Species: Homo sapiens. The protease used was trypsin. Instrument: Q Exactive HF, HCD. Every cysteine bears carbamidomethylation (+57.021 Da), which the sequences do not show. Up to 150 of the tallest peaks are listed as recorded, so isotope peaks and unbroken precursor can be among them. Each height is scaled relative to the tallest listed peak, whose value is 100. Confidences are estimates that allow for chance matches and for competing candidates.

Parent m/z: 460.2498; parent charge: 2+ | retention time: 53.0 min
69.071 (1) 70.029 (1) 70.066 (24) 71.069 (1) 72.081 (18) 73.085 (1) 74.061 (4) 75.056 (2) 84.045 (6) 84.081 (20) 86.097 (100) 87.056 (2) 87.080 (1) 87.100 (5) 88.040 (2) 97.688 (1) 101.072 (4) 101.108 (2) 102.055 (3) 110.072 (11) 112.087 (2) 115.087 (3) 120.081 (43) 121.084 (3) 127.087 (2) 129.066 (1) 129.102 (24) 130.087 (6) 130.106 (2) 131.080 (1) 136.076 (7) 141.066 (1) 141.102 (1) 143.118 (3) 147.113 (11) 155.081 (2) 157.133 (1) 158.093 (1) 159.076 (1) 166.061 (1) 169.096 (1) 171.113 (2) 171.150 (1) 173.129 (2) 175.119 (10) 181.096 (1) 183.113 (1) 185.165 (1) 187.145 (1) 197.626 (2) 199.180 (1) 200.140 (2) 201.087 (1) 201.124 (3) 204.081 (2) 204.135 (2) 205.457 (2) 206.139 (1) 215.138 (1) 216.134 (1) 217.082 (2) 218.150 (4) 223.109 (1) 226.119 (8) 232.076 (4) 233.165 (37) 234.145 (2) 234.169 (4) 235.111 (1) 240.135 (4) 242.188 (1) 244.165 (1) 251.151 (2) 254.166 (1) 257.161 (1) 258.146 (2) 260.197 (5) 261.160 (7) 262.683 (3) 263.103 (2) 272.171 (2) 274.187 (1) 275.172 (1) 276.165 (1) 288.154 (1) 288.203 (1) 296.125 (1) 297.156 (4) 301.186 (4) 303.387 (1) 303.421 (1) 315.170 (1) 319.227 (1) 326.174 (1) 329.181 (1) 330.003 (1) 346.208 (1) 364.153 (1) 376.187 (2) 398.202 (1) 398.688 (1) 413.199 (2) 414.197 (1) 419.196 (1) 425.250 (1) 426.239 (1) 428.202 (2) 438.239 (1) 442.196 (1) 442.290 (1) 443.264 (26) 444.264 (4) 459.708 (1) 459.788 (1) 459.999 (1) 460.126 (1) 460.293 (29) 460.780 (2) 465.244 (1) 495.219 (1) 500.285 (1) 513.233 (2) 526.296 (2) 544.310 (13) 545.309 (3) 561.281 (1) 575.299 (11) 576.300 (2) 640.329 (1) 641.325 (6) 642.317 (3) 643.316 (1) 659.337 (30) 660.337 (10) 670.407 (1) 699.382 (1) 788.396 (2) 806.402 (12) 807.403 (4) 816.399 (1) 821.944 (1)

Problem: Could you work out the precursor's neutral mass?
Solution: Multiplying (m/z − 1.00728) by 2 gives a neutral mass of 918.485 Da.

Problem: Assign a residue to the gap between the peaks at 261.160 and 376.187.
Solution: Gap: 115.027 | Match: aspartate (D) | Residue mass: 115.027

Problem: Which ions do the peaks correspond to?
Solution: y1 147.113, y2 218.150, y3 346.208, y4 443.264, y5 544.310, y6 659.337, y7 806.402, b2 261.160, b3 376.187, y1-H2O 129.102, y1-NH3 130.087, y2-H2O 200.140, y2-NH3 201.124, y3-NH3 329.181, y4-H2O 425.250, y4-NH3 426.239, y5-H2O 526.296, y6-H2O 641.325, y7-H2O 788.396, a2 233.165, DT internal 217.082, PQ internal 226.119, FD internal 263.103, PQA internal 297.156, FDT internal 364.153, TPQA internal 398.202, DTPQ internal 442.196, immonium P 70.066, immonium T 74.061, immonium Q-NH3 84.045, immonium K-NH3 84.081, immonium L/I 86.097, immonium D 88.040, immonium Q 101.072, immonium K 101.108, immonium F 120.081, immonium P M+1 71.069, immonium L/I M+1 87.100, immonium F M+1 121.084, y1-H2O M+1 130.106, a2 M+1 234.169, y4 M+1 444.264, y5 M+1 545.309, y6 M+1 660.337, y7 M+1 807.403

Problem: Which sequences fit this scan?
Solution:
1) LFDTPQAK, probability 99%